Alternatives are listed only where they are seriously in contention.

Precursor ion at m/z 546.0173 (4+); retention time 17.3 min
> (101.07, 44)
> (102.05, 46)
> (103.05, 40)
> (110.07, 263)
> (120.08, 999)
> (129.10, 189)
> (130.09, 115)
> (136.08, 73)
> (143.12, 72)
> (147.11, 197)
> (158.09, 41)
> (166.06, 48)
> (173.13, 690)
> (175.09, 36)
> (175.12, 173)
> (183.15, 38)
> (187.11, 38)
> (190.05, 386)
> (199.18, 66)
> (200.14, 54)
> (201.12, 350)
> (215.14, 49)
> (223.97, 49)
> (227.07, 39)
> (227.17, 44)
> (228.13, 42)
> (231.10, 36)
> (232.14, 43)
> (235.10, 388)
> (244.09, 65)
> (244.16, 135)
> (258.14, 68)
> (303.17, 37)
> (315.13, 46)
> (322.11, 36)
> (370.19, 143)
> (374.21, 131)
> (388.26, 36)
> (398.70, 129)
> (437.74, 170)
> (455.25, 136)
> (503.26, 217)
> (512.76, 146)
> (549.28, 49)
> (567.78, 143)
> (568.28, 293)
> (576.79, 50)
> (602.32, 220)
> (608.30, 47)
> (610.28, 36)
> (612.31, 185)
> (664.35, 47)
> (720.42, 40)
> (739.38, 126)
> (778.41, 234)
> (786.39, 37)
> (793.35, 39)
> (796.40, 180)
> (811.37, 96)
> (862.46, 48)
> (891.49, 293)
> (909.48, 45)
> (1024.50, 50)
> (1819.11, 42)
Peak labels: 101.07 is imm Q, 102.05 is imm E, 110.07 is imm H, 120.08 is imm F, 158.09 is y1-NH3, 175.12 is y1, 200.14 is int. LN-CO, 228.13 is int. LN, 232.14 is y2, 235.10 is a2, 244.09 is int. QD, 303.17 is y3, 315.13 is int. AQD, 370.19 is y7^2, 374.21 is y4, 398.70 is y8^2, 455.25 is y9^2, 503.26 is y5, 512.76 is y10^2, 567.78 is y11-H2O^2, 568.28 is y11-NH3^2, 576.79 is y11^2, 602.32 is y6, 612.31 is y12^2, 739.38 is y7, 793.35 is b7-H2O, 796.40 is y8, 811.37 is b7, 891.49 is y9-H2O, 909.48 is y9, 1024.50 is y19-H2O^2
Assignment: DFPHLNSFAQDLGHVEAAGR
Match confidence: very strong
Modifications: none | Elemental formula: C96H141N29O30 | Monoisotopic mass: 2180.0399 Da | Error: +0.1 ppm | Explained intensity: 58% | Backbone bonds with an ion: 13 of 19 | Source protein: Formin-A (forA, Q54WH2) | Residues the ladder does not order: D1-S7

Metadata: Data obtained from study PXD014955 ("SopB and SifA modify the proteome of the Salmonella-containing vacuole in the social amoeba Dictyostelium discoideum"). Species listed for the study: Dictyostelium discoideum and Salmonella enterica subsp. enterica serovar Typhimurium str. 14028S. Sample details: fraction: gel slice 3. Enzymatic digestion was performed using trypsin. Mass spectrometer Q Exactive, fragmentation HCD.